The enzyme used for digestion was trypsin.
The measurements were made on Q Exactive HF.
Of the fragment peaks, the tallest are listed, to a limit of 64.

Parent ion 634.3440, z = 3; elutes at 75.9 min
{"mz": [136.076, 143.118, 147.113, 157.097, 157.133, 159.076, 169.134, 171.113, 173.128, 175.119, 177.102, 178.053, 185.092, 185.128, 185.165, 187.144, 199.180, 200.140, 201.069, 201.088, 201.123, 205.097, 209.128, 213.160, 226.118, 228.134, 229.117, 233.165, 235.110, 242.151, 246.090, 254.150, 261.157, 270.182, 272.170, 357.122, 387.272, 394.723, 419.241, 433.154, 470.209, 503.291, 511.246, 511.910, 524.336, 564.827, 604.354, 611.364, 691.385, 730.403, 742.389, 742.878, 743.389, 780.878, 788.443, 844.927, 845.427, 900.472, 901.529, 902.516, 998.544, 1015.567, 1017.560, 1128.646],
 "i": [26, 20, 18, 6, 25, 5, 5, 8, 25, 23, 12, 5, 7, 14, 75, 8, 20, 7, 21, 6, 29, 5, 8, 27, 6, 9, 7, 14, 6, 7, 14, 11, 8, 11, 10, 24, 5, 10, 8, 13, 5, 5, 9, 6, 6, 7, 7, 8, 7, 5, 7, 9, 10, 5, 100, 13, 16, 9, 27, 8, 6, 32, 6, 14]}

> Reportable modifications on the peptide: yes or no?
Yes, the peptide has N-ethylmaleimide on C5.

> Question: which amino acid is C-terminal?
Residue: arginine (R).

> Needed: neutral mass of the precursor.
Applying (m/z − 1.00728) × 3 yields 1900.010 Da.

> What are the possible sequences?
{"VLGFC[+125.0477]QLNLPSGKFPR": "99%"}

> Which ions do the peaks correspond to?
LG-CO internal at 143.118, PS-CO internal at 157.097, LG internal at 171.113, y1 at 175.119, GF-CO internal at 177.102, PS internal at 185.092, a2 at 185.165, LN-CO internal at 200.140, GF internal at 205.097, b2 at 213.160, LN internal at 228.134, QL internal at 242.151, b3 at 270.182, y2 at 272.170, C[+125.0477]Q internal at 357.122, y7²⁺ at 394.723, y3 at 419.241, GFC[+125.0477] internal at 433.154, C[+125.0477]QL internal at 470.209, y10²⁺ at 564.827, y5 at 604.354, y6 at 691.385, y12²⁺ at 742.878, y7 at 788.443, y14²⁺ at 844.927, y14²⁺+i at 845.427, y8 at 901.529, y9-NH3 at 998.544, y9 at 1015.567, y10 at 1128.646

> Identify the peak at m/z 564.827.
Assignment for m/z 564.827: y10²⁺, i.e. the last 10 residues (LNLPSGKFPR), charge 2+.